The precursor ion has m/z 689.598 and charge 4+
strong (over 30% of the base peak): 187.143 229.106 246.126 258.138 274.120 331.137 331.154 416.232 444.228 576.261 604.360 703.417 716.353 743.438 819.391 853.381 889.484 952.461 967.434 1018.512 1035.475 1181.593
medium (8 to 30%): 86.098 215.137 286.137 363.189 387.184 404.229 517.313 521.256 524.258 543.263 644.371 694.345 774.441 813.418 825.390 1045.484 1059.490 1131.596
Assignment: C(cam)LGIPNTAHFANVTQIEDAVSLWAK [good]
PTMs: carbamidomethylation on C1
Calculated monoisotopic mass: 2754.3799 Da
Explained intensity: 32%
Cleavages seen: 9 of 24
Fragment matches:
416.232: a(4)
889.484: y(8)
1018.512: y(9)
444.228: b(4)
274.120: b(2)
246.126: a(2)
703.417: y(6)
1131.596: y(10)
517.313: y(4)
404.229: y(3)
86.098: L/I immonium
774.441: y(7)

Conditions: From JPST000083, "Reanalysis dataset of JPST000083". In terms of species, the sample is from Homo sapiens. Recorded for this sample: strain: 414C2 induced pluripotent stem cell line; material: cells. For digestion, trypsin was used. MS instrument: TripleTOF 5600.